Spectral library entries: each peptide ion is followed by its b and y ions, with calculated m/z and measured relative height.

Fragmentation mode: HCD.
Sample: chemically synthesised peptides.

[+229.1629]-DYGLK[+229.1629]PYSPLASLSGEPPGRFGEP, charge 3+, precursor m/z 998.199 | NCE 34
116.071,6 <y1>
345.197,27 <b1>
380.193,3 <y7²⁺>
428.719,9 <y8²⁺>
508.260,8 <b2>
518.316,64 <b5²⁺>
565.282,9 <b3>
566.842,7 <b6²⁺>
605.304,2 <y5>
648.374,35 <b7²⁺>
662.326,3 <y6>
678.366,20 <b4>
691.890,71 <b8²⁺>
740.416,10 <b9²⁺>
759.378,19 <y7>
796.958,41 <b10²⁺>
805.912,2 <y16²⁺>
832.477,42 <b11²⁺>
856.431,100 <y8>
875.993,35 <b12²⁺>
932.535,11 <b13²⁺>
976.051,9 <b14²⁺>
985.474,4 <y9>
1004.561,4 <b15²⁺>
1035.624,18 <b5>
1042.495,15 <y10>
1069.083,26 <b16²⁺>
1129.527,26 <y11>
1158.115,4 <y20²⁺>
1242.611,8 <y12>
1295.740,4 <b7>
1324.700,3 <y23²⁺>
1329.643,15 <y13>
1382.772,6 <b8>
1400.680,11 <y14>
1513.765,4 <y15>
1610.817,14 <y16>
1697.849,4 <y17>
1957.965,6 <y19>

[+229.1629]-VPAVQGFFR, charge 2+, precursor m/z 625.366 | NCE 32
175.119,9 <y1>
329.239,50 <b1>
461.251,2 <y8²⁺>
497.328,3 <b3>
526.277,3 <y4>
596.397,6 <b4>
654.336,2 <y5>
724.456,3 <b5>
753.404,2 <y6>
781.477,6 <b6>
824.441,2 <y7>
921.494,100 <y8>
928.545,6 <b7>
1075.614,3 <b8>

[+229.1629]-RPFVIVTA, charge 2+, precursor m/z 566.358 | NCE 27
191.103,36 <y2>
290.171,6 <y3>
365.234,6 <b4²⁺>
386.271,5 <b1>
421.776,29 <b5²⁺>
471.310,100 <b6²⁺>
521.834,89 <b7²⁺>
729.461,4 <b4>
842.545,12 <b5>
941.613,16 <b6>

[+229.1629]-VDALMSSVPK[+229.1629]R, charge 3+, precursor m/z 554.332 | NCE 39
175.119,46 <y1>
266.692,1 <y2²⁺>
315.218,33 <y3²⁺>
329.239,22 <b1>
364.753,9 <y4²⁺>
408.269,8 <y5²⁺>
444.266,65 <b2>
451.785,8 <y6²⁺>
515.303,55 <b3>
517.305,14 <y7²⁺>
573.847,11 <y8²⁺>
609.366,73 <y9²⁺>
628.387,100 <b4>
629.430,37 <y3>
666.879,48 <y10²⁺>
728.498,5 <y4>
743.939,29 <b10²⁺>
759.427,25 <b5>
815.530,9 <y5>
846.459,13 <b6>
902.562,19 <y6>
933.491,15 <b7>
1032.560,6 <b8>
1033.603,18 <y7>
1146.687,5 <y8>
1217.724,2 <y9>
1332.751,4 <y10>

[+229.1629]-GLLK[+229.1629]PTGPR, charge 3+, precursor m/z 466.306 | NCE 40
175.119,30 <y1>
264.150,1 <y5²⁺>
272.172,9 <y2>
287.192,19 <b1>
329.193,11 <y3>
400.276,41 <b2>
430.241,5 <y4>
435.812,100 <b4²⁺>
442.779,7 <y6²⁺>
484.339,4 <b5²⁺>
499.321,12 <y7²⁺>
513.360,34 <b3>
527.294,43 <y5>
534.863,19 <b6²⁺>
555.863,6 <y8²⁺>
563.373,25 <b7²⁺>
870.618,2 <b4>
884.552,5 <y6>
997.636,3 <y7>

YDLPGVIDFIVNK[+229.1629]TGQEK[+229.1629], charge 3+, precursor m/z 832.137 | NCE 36
279.098,50 <b2>
376.276,26 <y1>
392.182,6 <b3>
505.318,11 <y2>
546.256,2 <b5>
574.856,15 <y6²⁺>
631.877,45 <y7²⁺>
633.377,5 <y3>
645.324,5 <b6>
681.411,68 <y8²⁺>
690.398,26 <y4>
737.953,44 <y9²⁺>
791.446,29 <y5>
811.488,84 <y10²⁺>
852.482,2 <b13²⁺>
869.001,100 <y11²⁺>
925.543,91 <y12²⁺>
931.517,2 <b15²⁺>
975.077,15 <y13²⁺>
1003.588,35 <y14²⁺>
1052.114,53 <y15²⁺>
1108.656,4 <y16²⁺>
1148.704,7 <y6>
1262.747,16 <y7>
1361.815,13 <y8>

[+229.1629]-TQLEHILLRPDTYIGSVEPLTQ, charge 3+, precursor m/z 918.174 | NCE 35
147.076,44 <y1>
248.124,100 <y2>
331.218,15 <b1>
361.208,7 <y3>
419.735,15 <b5²⁺>
458.261,59 <y4>
459.276,26 <b2>
476.277,7 <b6²⁺>
572.361,7 <b3>
667.411,11 <b9²⁺>
701.403,37 <b4>
773.451,48 <b11²⁺>
823.975,11 <b12²⁺>
838.462,19 <b5>
905.507,37 <b13²⁺>
951.546,11 <b6>
962.049,19 <b14²⁺>
990.559,26 <b15²⁺>
1026.560,11 <y18²⁺>
1034.075,59 <b16²⁺>
1064.630,7 <b7>
1083.610,30 <b17²⁺>
1148.131,74 <b18²⁺>
1177.714,4 <b8>
1196.657,11 <b19²⁺>
1333.815,7 <b9>

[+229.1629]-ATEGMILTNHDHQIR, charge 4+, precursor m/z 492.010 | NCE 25
175.119,3 <y1>
277.164,1 <y4²⁺>
288.203,1 <y2>
301.207,2 <b1>
340.837,1 <y8³⁺>
378.532,7 <y9³⁺>
402.255,6 <b2>
403.207,7 <y6²⁺>
459.907,2 <y11³⁺>
460.228,11 <y7²⁺>
510.752,50 <y8²⁺>
531.298,9 <b3>
553.320,8 <y4>
567.294,100 <y9²⁺>
588.319,58 <b4>
623.836,52 <y10²⁺>
668.347,5 <y5>
689.356,5 <y11²⁺>
717.867,7 <y12²⁺>
719.360,61 <b5>
805.406,4 <y6>
832.444,12 <b6>
919.449,3 <y7>
1020.497,2 <y8>

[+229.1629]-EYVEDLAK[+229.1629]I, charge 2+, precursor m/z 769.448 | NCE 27
359.213,36 <b1>
489.360,18 <y2>
522.276,20 <b2>
560.397,15 <y3>
621.345,22 <b3>
673.481,60 <y4>
703.900,100 <b8²⁺>
750.387,17 <b4>
788.508,19 <y5>
865.414,60 <b5>
917.551,18 <y6>
978.498,10 <b6>
1016.619,12 <y7>
1049.535,9 <b7>
1179.682,15 <y8>

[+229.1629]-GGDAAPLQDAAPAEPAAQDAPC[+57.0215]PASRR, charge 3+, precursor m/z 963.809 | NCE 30
175.119,6 <y1>
422.216,6 <y7²⁺>
457.735,100 <y8²⁺>
459.240,22 <b3>
530.277,4 <b4>
579.278,2 <y10²⁺>
601.314,26 <b5>
698.841,37 <y13²⁺>
811.451,6 <b7>
847.407,10 <y16²⁺>
882.926,5 <y17²⁺>
914.463,9 <y8>
918.445,60 <y18²⁺>
939.510,5 <b8>
1054.537,31 <b9>
1125.574,6 <b10>
1145.056,11 <y22²⁺>
1180.574,4 <y23²⁺>
1196.611,19 <b11>
1216.093,28 <y24²⁺>
1273.606,2 <y25²⁺>
1302.117,4 <y26²⁺>
1358.153,6 <b26²⁺>
1396.675,4 <y13>
1493.743,12 <b14>
1975.956,9 <b19>